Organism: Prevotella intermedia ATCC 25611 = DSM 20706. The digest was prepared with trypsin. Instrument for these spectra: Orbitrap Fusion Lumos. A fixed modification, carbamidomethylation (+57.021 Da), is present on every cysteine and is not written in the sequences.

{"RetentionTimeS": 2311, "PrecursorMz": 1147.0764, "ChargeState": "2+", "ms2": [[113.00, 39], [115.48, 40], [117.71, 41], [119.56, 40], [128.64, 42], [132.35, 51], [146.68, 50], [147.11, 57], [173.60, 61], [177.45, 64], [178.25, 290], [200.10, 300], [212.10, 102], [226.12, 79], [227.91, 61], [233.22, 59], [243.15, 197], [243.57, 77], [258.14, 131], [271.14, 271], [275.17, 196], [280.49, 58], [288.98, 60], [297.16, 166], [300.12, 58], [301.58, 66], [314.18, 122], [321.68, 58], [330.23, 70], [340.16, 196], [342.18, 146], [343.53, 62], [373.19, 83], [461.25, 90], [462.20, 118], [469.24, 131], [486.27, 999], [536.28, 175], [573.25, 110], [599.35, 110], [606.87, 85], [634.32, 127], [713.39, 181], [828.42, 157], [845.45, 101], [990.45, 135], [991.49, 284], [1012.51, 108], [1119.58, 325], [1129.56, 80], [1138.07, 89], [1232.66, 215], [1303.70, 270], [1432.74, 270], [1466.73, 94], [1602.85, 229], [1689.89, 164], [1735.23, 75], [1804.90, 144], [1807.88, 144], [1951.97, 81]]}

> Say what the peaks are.
147.11 y1+, 275.17 y2+, 486.27 y4+, 599.35 y5+, 713.39 y6+, 828.42 y7+, 991.49 y8+, 1119.58 y9+, 1232.66 y10+, 1303.70 y11+, 1432.74 y12+, 1602.85 y14+, 1689.89 y15+, 845.45 y15++, 1804.90 y16+, 1951.97 y17+, 200.10 b3+, 271.14 b4+, 342.18 b5+, 990.45 b11+, 1807.88 b18+, 258.14 y2-NH3+, 469.24 y4-NH3+, 243.15 a4+, 314.18 a5+, 1138.07 parent-H2O++, 212.10 int PN, 340.16 int PNQ

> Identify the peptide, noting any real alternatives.
AAGAAFDSGIEAIKYDNLPNQK, 99%

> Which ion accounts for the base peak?
m/z 486.27: y4+, the last 4 residues (PNQK), charge 1+.

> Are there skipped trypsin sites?
1, after K14.

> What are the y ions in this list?
y1, y2, y4, y5, y6, y7, y8, y9, y10, y11, y12, y14, y15, y16 and y17.

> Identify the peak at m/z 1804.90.
What appears at m/z 1804.90 is y16+, namely the last 16 residues (DSGIEAIKYDNLPNQK), charge 1+.